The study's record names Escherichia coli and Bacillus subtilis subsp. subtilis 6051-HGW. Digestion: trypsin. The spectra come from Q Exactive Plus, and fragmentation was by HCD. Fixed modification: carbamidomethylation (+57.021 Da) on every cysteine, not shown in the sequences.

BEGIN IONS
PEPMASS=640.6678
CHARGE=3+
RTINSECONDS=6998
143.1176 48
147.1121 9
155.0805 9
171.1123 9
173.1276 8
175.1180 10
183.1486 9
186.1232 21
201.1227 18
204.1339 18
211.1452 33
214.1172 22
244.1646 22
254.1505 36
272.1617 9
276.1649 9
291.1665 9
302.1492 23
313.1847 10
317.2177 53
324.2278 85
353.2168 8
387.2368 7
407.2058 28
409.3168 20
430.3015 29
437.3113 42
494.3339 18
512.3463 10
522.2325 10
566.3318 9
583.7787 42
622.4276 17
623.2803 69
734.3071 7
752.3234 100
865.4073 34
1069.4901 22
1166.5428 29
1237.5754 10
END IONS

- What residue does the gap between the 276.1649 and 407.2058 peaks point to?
  The spacing of 131.0409 matches methionine (M), whose residue mass is 131.0405.

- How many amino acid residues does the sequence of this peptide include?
  18 residues in total.

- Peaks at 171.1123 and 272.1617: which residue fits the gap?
  Gap: 101.0494 | Match: threonine (T) | Residue mass: 101.0477

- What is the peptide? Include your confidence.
  GITVNVVAPGFIETDMTR
Estimated probability: 0.99

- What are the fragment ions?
  175.1180 -> y1; 276.1649 -> y2; 407.2058 -> y3; 522.2325 -> y4; 623.2803 -> y5; 752.3234 -> y6; 865.4073 -> y7; 1069.4901 -> y9; 1166.5428 -> y10; 583.7787 -> y10²⁺; 1237.5754 -> y11; 171.1123 -> b2; 272.1617 -> b3; 734.3071 -> y6-H2O; 254.1505 -> b3-H2O; 353.2168 -> b4-H2O; 566.3318 -> b6-H2O; 143.1176 -> a2; 244.1646 -> a3; 155.0805 -> internal-PG; 173.1276 -> internal-TV-CO; 186.1232 -> internal-VN-CO; 201.1227 -> internal-TV; 214.1172 -> internal-VN; 302.1492 -> internal-PGF; 313.1847 -> internal-VNV

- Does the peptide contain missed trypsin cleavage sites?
  Missed cleavages: none.

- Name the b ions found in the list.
  b2 and b3.